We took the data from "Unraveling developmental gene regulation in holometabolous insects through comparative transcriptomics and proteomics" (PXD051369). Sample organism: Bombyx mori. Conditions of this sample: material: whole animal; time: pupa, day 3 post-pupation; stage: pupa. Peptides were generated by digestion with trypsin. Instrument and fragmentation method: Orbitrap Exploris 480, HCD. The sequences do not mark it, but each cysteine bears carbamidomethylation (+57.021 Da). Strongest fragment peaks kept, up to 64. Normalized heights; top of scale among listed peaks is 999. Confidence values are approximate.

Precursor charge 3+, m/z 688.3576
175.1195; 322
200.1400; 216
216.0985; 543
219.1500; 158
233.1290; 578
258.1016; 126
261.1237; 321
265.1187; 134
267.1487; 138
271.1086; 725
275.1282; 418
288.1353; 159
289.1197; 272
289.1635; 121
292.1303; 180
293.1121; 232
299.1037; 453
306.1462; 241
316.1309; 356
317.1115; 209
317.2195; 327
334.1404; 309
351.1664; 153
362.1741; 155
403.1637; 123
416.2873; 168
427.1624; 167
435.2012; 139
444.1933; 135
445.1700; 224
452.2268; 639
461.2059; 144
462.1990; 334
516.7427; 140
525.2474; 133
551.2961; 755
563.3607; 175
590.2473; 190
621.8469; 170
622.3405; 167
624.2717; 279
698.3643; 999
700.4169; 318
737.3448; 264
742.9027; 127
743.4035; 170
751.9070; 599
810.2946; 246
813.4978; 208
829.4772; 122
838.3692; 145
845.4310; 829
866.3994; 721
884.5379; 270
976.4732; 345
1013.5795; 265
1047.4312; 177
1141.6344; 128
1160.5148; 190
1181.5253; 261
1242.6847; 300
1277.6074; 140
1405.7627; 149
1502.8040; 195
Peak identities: 306.1462 a2 | 316.1309 b2-H2O | 317.1115 b2-NH3 | 317.2195 y3 | 334.1404 b2 | 362.1741 PYT internal | 416.2873 y4 | 444.1933 b3-H2O | 445.1700 b3-NH3 | 462.1990 b3 | 563.3607 y5 | 621.8469 y11++ | 700.4169 y6 | 742.9027 y13-H2O++ | 743.4035 y13-H2O++ iso1 | 751.9070 y13++ | 813.4978 y7 | 884.5379 y8 | 1013.5795 y9 | 1141.6344 y10 | 1242.6847 y11 | 1405.7627 y12 | 1502.8040 y13
Assignment: [+42.0106]-QYQVPYTQEALHFVGLK
ID confidence: 60%
Runners-up: none found
Measured neutral mass: 2062.051 Da